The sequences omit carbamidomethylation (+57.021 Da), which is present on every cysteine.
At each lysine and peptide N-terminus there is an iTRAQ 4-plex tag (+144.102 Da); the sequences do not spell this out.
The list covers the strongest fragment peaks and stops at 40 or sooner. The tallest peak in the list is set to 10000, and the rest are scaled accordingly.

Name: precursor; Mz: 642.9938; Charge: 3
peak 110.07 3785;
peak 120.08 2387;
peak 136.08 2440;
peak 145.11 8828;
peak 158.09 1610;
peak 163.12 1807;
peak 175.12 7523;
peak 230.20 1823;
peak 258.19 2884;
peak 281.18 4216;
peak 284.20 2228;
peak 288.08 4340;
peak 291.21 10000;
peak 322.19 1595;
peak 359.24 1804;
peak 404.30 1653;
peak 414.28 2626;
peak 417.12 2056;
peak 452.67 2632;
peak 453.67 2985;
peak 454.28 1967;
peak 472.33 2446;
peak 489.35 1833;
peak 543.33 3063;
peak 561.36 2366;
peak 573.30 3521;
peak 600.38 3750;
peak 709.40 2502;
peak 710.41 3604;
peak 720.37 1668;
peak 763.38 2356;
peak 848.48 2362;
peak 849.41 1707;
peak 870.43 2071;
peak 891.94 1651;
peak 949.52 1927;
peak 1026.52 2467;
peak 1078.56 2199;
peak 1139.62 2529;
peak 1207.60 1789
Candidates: {"LGEEFEETTADNRK": "confident"}
Formula: C76[13C]6H131N21[15N]2O30; Monoisotopic mass: 1925.9574 Da; Cleavages seen: 8 of 13
Fragment ions: 291.21 (y(1)), 561.36 (y(3)), 281.18 (y(3) 2+), 848.48 (y(6)), 949.52 (y(7)), 1078.56 (y(8)), 1207.60 (y(9)), 258.19 (b(1)), 573.30 (b(4)), 720.37 (b(5)), 849.41 (b(6)), 230.20 (a(1)), 120.08 (imm F), 145.11 (tag ion)

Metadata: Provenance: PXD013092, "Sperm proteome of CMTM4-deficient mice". The analysed material came from Mus musculus. Experimental condition: material: sperm; itraq mix: Cmtm4 knockout and wild type. Digestion was done with trypsin. The experiment used Q Exactive as its mass spectrometer.